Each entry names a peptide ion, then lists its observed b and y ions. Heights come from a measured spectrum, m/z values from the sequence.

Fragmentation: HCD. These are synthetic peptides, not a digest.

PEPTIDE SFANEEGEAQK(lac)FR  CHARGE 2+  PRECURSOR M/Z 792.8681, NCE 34
175.119/17% = y(1); 235.108/43% = b(2); 306.145/10% = b(3); 322.187/17% = y(2); 420.188/3% = b(4)
522.303/21% = y(3); 549.230/6% = b(5); 650.362/18% = y(4); 721.399/45% = y(5); 850.442/17% = y(6)
907.463/100% = y(7); 1036.506/68% = y(8); 1165.548/34% = y(9); 1263.549/4% = b(11); 1279.591/30% = y(10)
1350.628/24% = y(11)

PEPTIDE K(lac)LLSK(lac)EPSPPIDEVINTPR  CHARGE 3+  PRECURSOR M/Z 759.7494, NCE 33
175.119/22% = y(1); 272.172/5% = y(2); 314.207/14% = b(2); 373.219/4% = y(3); 427.292/15% = b(3)
487.262/11% = y(4); 577.314/11% = y(10)(2+); 600.346/22% = y(5); 625.841/100% = y(11)(2+); 699.415/8% = y(6)
714.440/3% = b(5); 828.457/13% = y(7); 843.482/15% = b(6); 943.484/27% = y(8); 1027.567/5% = b(8)
1056.568/11% = y(9); 1153.621/32% = y(10); 1250.674/17% = y(11)

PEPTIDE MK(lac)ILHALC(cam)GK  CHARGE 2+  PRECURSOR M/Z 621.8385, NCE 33
147.113/78% = y(1); 332.164/100% = b(2); 348.199/11% = b(5)(2+); 445.248/45% = b(3); 766.428/16% = b(6)

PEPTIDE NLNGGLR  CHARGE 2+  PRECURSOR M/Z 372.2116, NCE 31
175.119/18% = y(1); 201.627/1% = y(4)(2+); 228.134/19% = b(2); 258.648/1% = y(5)(2+); 288.203/1% = y(2)
315.190/1% = y(6)(2+); 342.177/2% = b(3); 345.224/3% = y(3); 399.199/1% = b(4); 402.246/28% = y(4)
516.289/100% = y(5); 629.373/7% = y(6)

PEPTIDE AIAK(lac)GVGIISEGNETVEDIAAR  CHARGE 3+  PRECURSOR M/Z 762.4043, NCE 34
175.119/33% = y(1); 185.128/20% = b(2); 246.156/14% = y(2); 256.166/8% = b(3); 317.193/28% = y(3)
430.277/41% = y(4); 456.282/14% = b(4); 513.303/8% = b(5); 545.304/36% = y(5); 612.372/14% = b(6)
669.393/30% = b(7); 674.347/100% = y(6); 773.415/71% = y(7); 782.477/34% = b(8); 874.463/87% = y(8)
895.561/12% = b(9); 1003.505/27% = y(9); 1111.636/7% = b(11); 1117.548/17% = y(10); 1174.570/43% = y(11)
1282.700/5% = b(13); 1303.612/9% = y(12); 1390.645/19% = y(13); 1503.729/4% = y(14)

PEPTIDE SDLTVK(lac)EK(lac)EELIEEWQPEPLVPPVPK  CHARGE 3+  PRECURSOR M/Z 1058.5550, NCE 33
147.113/5% = y(1); 244.166/18% = y(2); 316.150/4% = b(3); 417.198/3% = b(4); 440.287/4% = y(4)
516.266/4% = b(5); 537.340/100% = y(5); 636.408/4% = y(6); 716.383/6% = b(6); 845.425/7% = b(7)
846.545/16% = y(8); 1072.640/42% = y(10); 1174.584/4% = b(9); 1303.626/10% = b(10); 1416.710/7% = b(11)

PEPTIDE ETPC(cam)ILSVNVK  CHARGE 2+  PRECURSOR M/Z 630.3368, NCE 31
147.113/42% = y(1); 231.098/17% = b(2); 246.181/10% = y(2); 360.224/12% = y(3); 459.293/3% = y(4)
515.292/100% = y(9)(2+); 546.325/37% = y(5); 565.816/1% = y(10)(2+); 659.409/51% = y(6); 772.493/31% = y(7)
900.450/23% = b(8); 932.523/22% = y(8); 1029.576/24% = y(9); 1113.561/1% = b(10); 1130.624/1% = y(10)